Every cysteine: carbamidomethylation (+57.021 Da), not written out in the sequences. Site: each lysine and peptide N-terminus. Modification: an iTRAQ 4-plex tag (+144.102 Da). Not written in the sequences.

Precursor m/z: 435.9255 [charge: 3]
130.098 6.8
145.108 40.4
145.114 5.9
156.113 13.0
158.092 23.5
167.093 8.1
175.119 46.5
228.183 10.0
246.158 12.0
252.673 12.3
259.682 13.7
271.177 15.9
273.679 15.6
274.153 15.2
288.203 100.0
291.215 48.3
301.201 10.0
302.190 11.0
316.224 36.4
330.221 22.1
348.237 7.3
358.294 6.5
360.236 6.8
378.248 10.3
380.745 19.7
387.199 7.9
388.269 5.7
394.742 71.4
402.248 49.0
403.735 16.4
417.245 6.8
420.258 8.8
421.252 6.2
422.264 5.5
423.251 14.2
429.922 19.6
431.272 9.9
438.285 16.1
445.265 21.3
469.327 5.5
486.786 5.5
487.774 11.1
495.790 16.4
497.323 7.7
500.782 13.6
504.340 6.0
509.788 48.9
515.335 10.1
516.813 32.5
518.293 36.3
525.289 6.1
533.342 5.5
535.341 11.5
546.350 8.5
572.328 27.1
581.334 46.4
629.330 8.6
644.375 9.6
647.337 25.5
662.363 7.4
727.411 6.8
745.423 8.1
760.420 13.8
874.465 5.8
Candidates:
  EKIETELR (confidence 0.99)
Error: +0.2 ppm
Explained intensity: 53%
Cleavages seen: 7 of 7
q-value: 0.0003
Protein match: 14-3-3 protein zeta/delta (YWHAZ, P63104)
Location: 84-91
Observed mass: 1304.755 Da
Annotated peaks:
130.098 6.8 "?"
145.108 40.4 "whole tag"
145.114 5.9 "?"
156.113 13.0 "?"
158.092 23.5 "y_1-NH3"
167.093 8.1 "?"
175.119 46.5 "y_1"
228.183 10.0 "?"
246.158 12.0 "a_1"
252.673 12.3 "?"
259.682 13.7 "?"
271.177 15.9 "y_2-NH3"
273.679 15.6 "b_2(2+)"
274.153 15.2 "b_1"
288.203 100.0 "y_2"
291.215 48.3 "?"
301.201 10.0 "?"
302.190 11.0 "?"
316.224 36.4 "?"
330.221 22.1 "b_3(2+)"
348.237 7.3 "?"
358.294 6.5 "?"
360.236 6.8 "?"
378.248 10.3 "?"
380.745 19.7 "?"
387.199 7.9 "?"
388.269 5.7 "?"
394.742 71.4 "b_4(2+)"
402.248 49.0 "?"
403.735 16.4 "?"
417.245 6.8 "y_3"
420.258 8.8 "?"
421.252 6.2 "?"
422.264 5.5 "?"
423.251 14.2 "?"
429.922 19.6 "parent-H2O(3+)"
431.272 9.9 "?"
438.285 16.1 "?"
445.265 21.3 "b_5(2+)"
469.327 5.5 "?"
486.786 5.5 "?"
487.774 11.1 "?"
495.790 16.4 "?"
497.323 7.7 "int(KIE-H2O)"
500.782 13.6 "b_6-H2O(2+)"
504.340 6.0 "?"
509.788 48.9 "b_6(2+)"
515.335 10.1 "int(KIE)"
516.813 32.5 "y_7(2+)"
518.293 36.3 "y_4"
525.289 6.1 "?"
533.342 5.5 "?"
535.341 11.5 "?"
546.350 8.5 "b_2"
572.328 27.1 "?"
581.334 46.4 "?"
629.330 8.6 "y_5-H2O"
644.375 9.6 "?"
647.337 25.5 "y_5"
662.363 7.4 "?"
727.411 6.8 "?"
745.423 8.1 "?"
760.420 13.8 "y_6"
874.465 5.8 "?"

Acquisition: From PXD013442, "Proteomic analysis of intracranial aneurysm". This one is from Homo sapiens. Experimental condition: material: brain vessel tissue; groups in itraq mix: control and three intracranial aneurysm subgroups (pooled). Proteolytic enzyme: trypsin. Note that the data were acquired on LTQ Orbitrap with HCD fragmentation.